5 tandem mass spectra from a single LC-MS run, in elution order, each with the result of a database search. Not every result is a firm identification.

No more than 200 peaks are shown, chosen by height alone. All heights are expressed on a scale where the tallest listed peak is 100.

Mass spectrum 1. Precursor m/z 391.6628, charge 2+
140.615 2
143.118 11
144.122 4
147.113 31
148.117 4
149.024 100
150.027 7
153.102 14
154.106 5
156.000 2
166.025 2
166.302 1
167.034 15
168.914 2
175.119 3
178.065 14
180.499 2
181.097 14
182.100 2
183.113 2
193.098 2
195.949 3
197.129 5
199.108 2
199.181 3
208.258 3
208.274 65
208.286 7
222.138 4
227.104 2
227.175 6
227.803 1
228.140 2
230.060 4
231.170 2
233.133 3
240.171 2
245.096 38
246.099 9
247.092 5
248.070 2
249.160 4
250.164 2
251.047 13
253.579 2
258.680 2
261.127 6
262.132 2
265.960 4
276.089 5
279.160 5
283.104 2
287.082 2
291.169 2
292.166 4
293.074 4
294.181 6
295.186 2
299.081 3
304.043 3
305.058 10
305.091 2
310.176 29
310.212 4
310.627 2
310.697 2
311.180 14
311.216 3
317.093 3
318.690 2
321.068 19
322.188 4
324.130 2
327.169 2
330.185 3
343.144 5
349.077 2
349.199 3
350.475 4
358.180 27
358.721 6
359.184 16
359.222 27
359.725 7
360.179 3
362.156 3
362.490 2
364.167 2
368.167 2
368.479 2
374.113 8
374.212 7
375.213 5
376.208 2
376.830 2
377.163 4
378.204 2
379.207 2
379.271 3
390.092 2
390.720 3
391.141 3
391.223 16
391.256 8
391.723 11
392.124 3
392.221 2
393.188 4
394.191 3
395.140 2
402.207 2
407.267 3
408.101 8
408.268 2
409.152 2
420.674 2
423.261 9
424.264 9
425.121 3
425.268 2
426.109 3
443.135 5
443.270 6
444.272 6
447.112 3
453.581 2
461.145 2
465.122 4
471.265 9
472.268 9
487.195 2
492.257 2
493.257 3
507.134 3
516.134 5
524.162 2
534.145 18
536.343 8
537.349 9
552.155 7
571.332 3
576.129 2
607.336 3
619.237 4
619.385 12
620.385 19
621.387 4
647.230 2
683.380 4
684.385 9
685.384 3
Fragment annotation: no assignments
Potential peptides: unknown

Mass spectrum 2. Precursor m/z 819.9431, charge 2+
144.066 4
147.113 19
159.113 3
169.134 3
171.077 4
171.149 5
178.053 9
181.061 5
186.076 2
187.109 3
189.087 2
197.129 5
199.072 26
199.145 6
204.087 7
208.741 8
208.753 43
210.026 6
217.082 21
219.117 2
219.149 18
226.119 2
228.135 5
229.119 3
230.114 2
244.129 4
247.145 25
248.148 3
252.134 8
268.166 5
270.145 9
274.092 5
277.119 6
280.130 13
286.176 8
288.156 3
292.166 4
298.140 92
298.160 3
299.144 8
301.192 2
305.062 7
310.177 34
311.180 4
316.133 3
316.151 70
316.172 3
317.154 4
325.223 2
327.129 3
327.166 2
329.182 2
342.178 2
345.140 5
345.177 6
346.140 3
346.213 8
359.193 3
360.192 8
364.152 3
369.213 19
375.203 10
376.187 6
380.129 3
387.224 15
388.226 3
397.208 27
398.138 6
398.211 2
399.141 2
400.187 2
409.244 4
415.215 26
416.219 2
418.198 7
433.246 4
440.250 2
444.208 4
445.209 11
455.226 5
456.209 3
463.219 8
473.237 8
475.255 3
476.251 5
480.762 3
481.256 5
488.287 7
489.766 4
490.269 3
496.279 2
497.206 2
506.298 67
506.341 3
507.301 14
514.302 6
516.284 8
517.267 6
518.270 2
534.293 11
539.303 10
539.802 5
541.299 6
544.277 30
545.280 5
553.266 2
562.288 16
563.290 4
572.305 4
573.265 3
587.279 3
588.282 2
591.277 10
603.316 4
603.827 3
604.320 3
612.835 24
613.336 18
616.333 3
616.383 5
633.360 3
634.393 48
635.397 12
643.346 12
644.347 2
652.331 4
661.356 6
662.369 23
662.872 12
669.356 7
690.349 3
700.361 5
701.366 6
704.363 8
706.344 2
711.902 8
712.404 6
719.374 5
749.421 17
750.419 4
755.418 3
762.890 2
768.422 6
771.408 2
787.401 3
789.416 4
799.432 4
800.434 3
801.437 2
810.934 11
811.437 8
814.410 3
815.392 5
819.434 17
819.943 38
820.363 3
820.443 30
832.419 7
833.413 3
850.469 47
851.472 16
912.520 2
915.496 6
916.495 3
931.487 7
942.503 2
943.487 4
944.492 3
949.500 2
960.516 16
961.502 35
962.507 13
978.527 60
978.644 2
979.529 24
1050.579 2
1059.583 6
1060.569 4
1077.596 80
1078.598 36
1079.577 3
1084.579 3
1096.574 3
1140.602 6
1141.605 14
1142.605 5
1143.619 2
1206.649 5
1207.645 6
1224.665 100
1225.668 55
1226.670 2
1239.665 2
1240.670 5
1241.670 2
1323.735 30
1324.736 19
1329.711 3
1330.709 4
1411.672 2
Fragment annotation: {"147.113": "y1", "310.177": "y2", "409.244": "y3", "506.298": "y4", "634.393": "y5", "749.421": "y6", "850.469": "y7", "978.527": "y8", "489.766": "y8 2+", "1077.596": "y9", "539.303": "y9 2+", "1224.665": "y10", "612.835": "y10 2+", "1323.735": "y11", "662.369": "y11 2+", "711.902": "y12 2+", "755.418": "y13 2+", "217.082": "b2", "316.151": "b3", "415.215": "b4", "562.288": "b5", "661.356": "b6", "789.416": "b7", "1329.711": "b12", "292.166": "y2-H2O", "488.287": "y4-H2O", "960.516": "y8-H2O", "961.502": "y8-NH3", "480.762": "y8-H2O 2+", "481.256": "y8-NH3 2+", "1059.583": "y9-H2O", "1060.569": "y9-NH3", "1206.649": "y10-H2O", "1207.645": "y10-NH3", "603.827": "y10-H2O 2+", "199.072": "b2-H2O", "298.140": "b3-H2O", "397.208": "b4-H2O", "544.277": "b5-H2O", "643.346": "b6-H2O", "771.408": "b7-H2O", "189.087": "a2", "288.156": "a3", "387.224": "a4", "534.293": "a5", "633.360": "a6", "810.934": "precursor-H2O 2+", "819.943": "precursor 2+", "159.113": "internal SV-CO", "169.134": "internal PV-CO", "171.149": "internal VV-CO", "187.109": "internal SV", "197.129": "internal PV", "199.145": "internal VV", "219.149": "internal VF-CO", "228.135": "internal VQ", "230.114": "internal QT", "244.129": "internal DK", "247.145": "internal VF", "268.166": "internal SVV-H2O", "286.176": "internal SVV", "325.223": "internal KPV", "327.129": "internal QTD-H2O", "327.166": "internal TDK-H2O", "329.182": "internal VQT", "345.140": "internal QTD", "345.177": "internal TDK", "346.213": "internal VVF", "360.192": "internal PVY", "375.203": "internal FVQ", "433.246": "internal SVVF", "440.250": "internal DKPV", "444.208": "internal VQTD", "473.237": "internal QTDK", "476.251": "internal FVQT", "248.148": "internal VF iso1", "299.144": "b3-H2O iso1", "311.180": "y2 iso1", "317.154": "b3 iso1", "388.226": "a4 iso1", "398.211": "b4-H2O iso1", "416.219": "b4 iso1", "490.269": "y8 2+ iso1", "507.301": "y4 iso1", "539.802": "y9 2+ iso1", "545.280": "b5-H2O iso1", "563.290": "b5 iso1", "613.336": "y10 2+ iso1", "635.397": "y5 iso1", "644.347": "b6-H2O iso1", "662.872": "y11 2+ iso1", "712.404": "y12 2+ iso1", "750.419": "y6 iso1", "811.437": "precursor-H2O 2+ iso1", "820.443": "precursor 2+ iso1", "851.472": "y7 iso1", "962.507": "y8-NH3 iso1", "979.529": "y8 iso1", "1078.598": "y9 iso1", "1225.668": "y10 iso1", "1226.670": "y10 iso2", "1324.736": "y11 iso1", "1330.709": "b12 iso1"}
Potential peptides:
#1 ESVVFVQTDKPVYK: high
Molecular formula: C76H119N17O23
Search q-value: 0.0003

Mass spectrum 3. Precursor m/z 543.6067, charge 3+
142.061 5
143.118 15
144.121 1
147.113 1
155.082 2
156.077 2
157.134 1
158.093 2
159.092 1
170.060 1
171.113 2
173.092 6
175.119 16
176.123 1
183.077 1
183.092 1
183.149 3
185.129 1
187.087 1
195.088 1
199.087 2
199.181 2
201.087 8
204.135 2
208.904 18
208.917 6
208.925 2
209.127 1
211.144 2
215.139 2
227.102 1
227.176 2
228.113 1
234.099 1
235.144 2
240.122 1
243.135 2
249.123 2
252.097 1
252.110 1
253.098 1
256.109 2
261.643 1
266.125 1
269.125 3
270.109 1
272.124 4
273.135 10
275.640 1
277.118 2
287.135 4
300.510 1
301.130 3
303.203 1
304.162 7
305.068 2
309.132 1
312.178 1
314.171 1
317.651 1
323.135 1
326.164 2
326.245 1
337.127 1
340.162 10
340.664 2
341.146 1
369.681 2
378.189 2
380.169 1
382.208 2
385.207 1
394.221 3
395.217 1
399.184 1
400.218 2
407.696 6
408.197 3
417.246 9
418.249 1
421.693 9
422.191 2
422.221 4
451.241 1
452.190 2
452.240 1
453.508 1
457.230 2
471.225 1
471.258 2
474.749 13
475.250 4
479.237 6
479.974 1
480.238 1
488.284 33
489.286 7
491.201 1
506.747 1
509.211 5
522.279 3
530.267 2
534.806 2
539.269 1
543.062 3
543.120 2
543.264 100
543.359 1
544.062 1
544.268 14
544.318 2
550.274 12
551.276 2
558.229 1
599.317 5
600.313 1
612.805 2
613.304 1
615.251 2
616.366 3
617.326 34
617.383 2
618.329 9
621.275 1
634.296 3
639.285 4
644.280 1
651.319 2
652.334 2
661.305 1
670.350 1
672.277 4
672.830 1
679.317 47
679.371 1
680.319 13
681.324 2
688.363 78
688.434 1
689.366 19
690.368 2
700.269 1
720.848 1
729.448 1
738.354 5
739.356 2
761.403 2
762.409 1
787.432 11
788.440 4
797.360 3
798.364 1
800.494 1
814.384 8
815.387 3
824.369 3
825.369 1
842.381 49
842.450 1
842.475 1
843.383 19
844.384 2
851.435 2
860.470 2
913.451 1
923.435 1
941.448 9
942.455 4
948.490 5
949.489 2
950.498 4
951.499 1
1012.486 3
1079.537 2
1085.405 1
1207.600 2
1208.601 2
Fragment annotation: {"175.119": "y1", "304.162": "y2", "417.246": "y3", "209.127": "y3 2+", "488.284": "y4", "617.326": "y5", "688.363": "y6", "787.432": "y7", "394.221": "y7 2+", "950.498": "y8", "1079.537": "y9", "1207.600": "y11", "171.113": "b2", "479.237": "b5", "240.122": "b5 2+", "550.274": "b6", "275.640": "b6 2+", "679.317": "b7", "340.162": "b7 2+", "842.381": "b8", "421.693": "b8 2+", "941.448": "b9", "471.225": "b9 2+", "1012.486": "b10", "506.747": "b10 2+", "158.093": "y1-NH3", "287.135": "y2-NH3", "400.218": "y3-NH3", "471.258": "y4-NH3", "599.317": "y5-H2O", "670.350": "y6-H2O", "720.848": "y13-H2O 2+", "661.305": "b7-H2O", "824.369": "b8-H2O", "923.435": "b9-H2O", "143.118": "a2", "451.241": "a5", "522.279": "a6", "651.319": "a7", "814.384": "a8", "913.451": "a9", "157.134": "internal AL-CO", "173.092": "internal AE-CO", "183.077": "internal AE-H2O", "185.129": "internal AL", "201.087": "internal AE", "215.139": "internal LE-CO", "243.135": "internal LE", "252.110": "internal GH(cam)", "272.124": "internal AEA", "309.132": "internal GGH(cam)", "314.171": "internal EAL", "380.169": "internal GH(cam)GA", "385.207": "internal AEAL", "452.190": "internal H(cam)GAE", "144.121": "a2 iso1", "176.123": "y1 iso1", "340.664": "b7 2+ iso1", "418.249": "y3 iso1", "422.191": "b8 2+ iso1", "480.238": "b5 iso1", "489.286": "y4 iso1", "551.276": "b6 iso1", "618.329": "y5 iso1", "680.319": "b7 iso1", "681.324": "b7 iso2", "689.366": "y6 iso1", "690.368": "y6 iso2", "788.440": "y7 iso1", "815.387": "a8 iso1", "825.369": "b8-H2O iso1", "843.383": "b8 iso1", "844.384": "b8 iso2", "942.455": "b9 iso1", "951.499": "y8 iso1", "1208.601": "y11 iso1"}
Potential peptides:
#1 IGGH(cam)GAEYVAEALER: low
#2 (cam)-IGGHGAEYVAEALER: very low
The site of the modification is ambiguous.

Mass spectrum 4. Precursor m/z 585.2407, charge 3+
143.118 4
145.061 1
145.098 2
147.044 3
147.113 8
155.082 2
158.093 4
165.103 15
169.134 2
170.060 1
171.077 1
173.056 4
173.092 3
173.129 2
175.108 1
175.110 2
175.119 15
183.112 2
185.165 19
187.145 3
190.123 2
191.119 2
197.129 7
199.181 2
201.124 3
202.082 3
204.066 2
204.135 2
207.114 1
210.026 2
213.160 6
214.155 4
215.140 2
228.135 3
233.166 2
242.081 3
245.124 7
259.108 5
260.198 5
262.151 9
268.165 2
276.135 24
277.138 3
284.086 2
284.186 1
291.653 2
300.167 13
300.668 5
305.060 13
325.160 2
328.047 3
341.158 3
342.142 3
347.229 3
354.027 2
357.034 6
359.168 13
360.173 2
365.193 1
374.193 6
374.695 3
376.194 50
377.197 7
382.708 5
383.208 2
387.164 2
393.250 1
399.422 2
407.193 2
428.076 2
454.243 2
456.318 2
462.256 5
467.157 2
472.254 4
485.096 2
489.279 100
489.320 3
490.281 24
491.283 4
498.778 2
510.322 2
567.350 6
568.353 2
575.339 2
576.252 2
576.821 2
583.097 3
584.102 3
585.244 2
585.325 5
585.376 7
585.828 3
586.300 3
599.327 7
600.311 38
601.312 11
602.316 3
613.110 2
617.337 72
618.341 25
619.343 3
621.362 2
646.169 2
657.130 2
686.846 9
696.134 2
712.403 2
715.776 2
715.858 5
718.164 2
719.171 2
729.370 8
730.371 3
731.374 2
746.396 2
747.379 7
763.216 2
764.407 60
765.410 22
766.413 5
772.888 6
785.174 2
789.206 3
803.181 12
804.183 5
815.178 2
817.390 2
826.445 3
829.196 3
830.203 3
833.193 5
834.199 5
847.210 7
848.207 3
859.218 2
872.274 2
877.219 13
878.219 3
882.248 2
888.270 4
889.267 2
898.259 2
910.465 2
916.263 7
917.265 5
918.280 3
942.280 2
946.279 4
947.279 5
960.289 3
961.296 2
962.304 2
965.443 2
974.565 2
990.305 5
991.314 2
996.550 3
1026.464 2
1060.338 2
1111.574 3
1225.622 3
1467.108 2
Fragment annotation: {"175.119": "y1", "262.151": "y2", "376.194": "y3", "489.279": "y4", "617.337": "y5", "764.407": "y6", "382.708": "y6 2+", "173.056": "b2", "657.130": "b6", "877.219": "b8", "990.305": "b9", "158.093": "y1-NH3", "245.124": "y2-NH3", "359.168": "y3-NH3", "472.254": "y4-NH3", "599.327": "y5-H2O", "600.311": "y5-NH3", "300.167": "y5-H2O 2+", "746.396": "y6-H2O", "747.379": "y6-NH3", "374.193": "y6-NH3 2+", "284.086": "b3-NH3", "145.061": "a2", "962.304": "a9", "202.082": "internal NS", "228.135": "internal IN", "276.135": "internal FQ", "277.138": "internal FQ iso1", "300.668": "y5-H2O 2+ iso1", "360.173": "y3-NH3 iso1", "374.695": "y6-NH3 2+ iso1", "377.197": "y3 iso1", "383.208": "y6 2+ iso1", "490.281": "y4 iso1", "491.283": "y4 iso2", "601.312": "y5-NH3 iso1", "602.316": "y5-NH3 iso2", "618.341": "y5 iso1", "619.343": "y5 iso2", "765.410": "y6 iso1", "766.413": "y6 iso2", "878.219": "b8 iso1", "991.314": "b9 iso1"}
Potential peptides:
#1 GDQSTDYGIFQINSR plus an iron(III) ion in place of three protons (+52.911 Da), site not determined: fairly high

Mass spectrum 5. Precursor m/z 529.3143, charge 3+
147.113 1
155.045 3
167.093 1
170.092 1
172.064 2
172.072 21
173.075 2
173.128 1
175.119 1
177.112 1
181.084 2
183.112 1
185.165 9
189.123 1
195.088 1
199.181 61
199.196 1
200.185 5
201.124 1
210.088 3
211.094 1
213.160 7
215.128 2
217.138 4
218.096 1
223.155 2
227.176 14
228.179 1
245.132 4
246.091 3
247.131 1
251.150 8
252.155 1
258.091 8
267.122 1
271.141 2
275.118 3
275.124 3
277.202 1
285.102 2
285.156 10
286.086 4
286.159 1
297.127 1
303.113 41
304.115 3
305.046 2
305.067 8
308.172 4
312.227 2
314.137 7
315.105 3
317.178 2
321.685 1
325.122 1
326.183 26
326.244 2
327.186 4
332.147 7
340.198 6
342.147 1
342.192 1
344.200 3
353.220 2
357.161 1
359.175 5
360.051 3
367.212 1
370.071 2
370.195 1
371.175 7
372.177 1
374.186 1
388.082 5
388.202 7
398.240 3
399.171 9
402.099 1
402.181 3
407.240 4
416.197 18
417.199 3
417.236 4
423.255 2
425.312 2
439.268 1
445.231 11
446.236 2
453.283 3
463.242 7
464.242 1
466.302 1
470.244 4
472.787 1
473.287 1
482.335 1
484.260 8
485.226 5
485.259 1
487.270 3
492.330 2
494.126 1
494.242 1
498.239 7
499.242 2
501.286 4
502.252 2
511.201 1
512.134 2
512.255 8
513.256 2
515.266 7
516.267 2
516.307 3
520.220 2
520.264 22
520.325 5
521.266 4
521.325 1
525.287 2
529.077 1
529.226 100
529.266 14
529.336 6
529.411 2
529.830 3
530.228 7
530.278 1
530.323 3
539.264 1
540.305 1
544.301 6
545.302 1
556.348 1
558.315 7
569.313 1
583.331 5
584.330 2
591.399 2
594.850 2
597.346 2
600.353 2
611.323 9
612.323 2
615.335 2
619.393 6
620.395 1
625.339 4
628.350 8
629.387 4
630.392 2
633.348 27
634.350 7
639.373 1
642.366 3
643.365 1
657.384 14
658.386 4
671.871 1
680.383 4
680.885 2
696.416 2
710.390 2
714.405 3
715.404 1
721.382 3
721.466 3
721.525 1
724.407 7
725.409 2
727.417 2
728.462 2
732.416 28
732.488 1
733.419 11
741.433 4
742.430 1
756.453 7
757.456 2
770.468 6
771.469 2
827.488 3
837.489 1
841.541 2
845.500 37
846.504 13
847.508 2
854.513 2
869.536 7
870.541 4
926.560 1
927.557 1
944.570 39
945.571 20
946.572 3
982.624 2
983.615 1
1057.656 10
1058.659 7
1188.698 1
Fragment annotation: {"189.123": "y2", "326.183": "y3", "463.242": "y4", "520.264": "y5", "633.348": "y6", "317.178": "y6 2+", "732.416": "y7", "845.500": "y8", "423.255": "y8 2+", "944.570": "y9", "472.787": "y9 2+", "1057.656": "y10", "1188.698": "y11", "594.850": "y11 2+", "680.383": "y13 2+", "227.176": "b2", "398.240": "b4", "642.366": "b6", "741.433": "b7", "854.513": "b8", "308.172": "y3-H2O", "445.231": "y4-H2O", "671.871": "y13-NH3 2+", "512.255": "b5-NH3", "625.339": "b6-NH3", "724.407": "b7-NH3", "837.489": "b8-NH3", "199.181": "a2", "167.093": "internal GH-CO", "172.072": "internal GN", "185.165": "internal IV-CO", "195.088": "internal GH", "213.160": "internal IV", "217.138": "internal MI-CO", "218.096": "internal NM-CO", "223.155": "internal HL-CO", "245.132": "internal MI", "246.091": "internal NM", "247.131": "internal HH-CO", "251.150": "internal HL", "275.124": "internal HH", "285.156": "internal LGN", "303.113": "internal GNM", "312.227": "internal VIV", "326.244": "internal IVI", "332.147": "internal GHH", "344.200": "internal MIV", "359.175": "internal NMI", "407.240": "internal VLGH", "416.197": "internal LGNM", "425.312": "internal IVIV", "173.075": "internal GN iso1", "200.185": "a2 iso1", "228.179": "b2 iso1", "252.155": "internal HL iso1", "286.159": "internal LGN iso1", "304.115": "internal GNM iso1", "327.186": "y3 iso1", "417.199": "internal LGNM iso1", "446.236": "y4-H2O iso1", "464.242": "y4 iso1", "473.287": "y9 2+ iso1", "513.256": "b5-NH3 iso1", "521.266": "y5 iso1", "634.350": "y6 iso1", "643.365": "b6 iso1", "680.885": "y13 2+ iso1", "725.409": "b7-NH3 iso1", "733.419": "y7 iso1", "742.430": "b7 iso1", "846.504": "y8 iso1", "847.508": "y8 iso2", "945.571": "y9 iso1", "946.572": "y9 iso2", "1058.659": "y10 iso1"}
Potential peptides:
#1 LLGNMIVIVLGHHLG: high
Molecular formula: C73H124N20O17S
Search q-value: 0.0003

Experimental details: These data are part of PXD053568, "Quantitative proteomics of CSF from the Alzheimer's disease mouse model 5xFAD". Material from Mus musculus was analysed. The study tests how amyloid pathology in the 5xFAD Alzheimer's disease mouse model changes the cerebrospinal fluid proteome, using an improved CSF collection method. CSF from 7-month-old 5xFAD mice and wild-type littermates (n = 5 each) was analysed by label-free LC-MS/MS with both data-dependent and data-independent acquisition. The sample: material: cerebrospinal fluid. Digestion enzyme: trypsin. The measurements used Q Exactive HF as the mass spectrometer and HCD for fragmentation.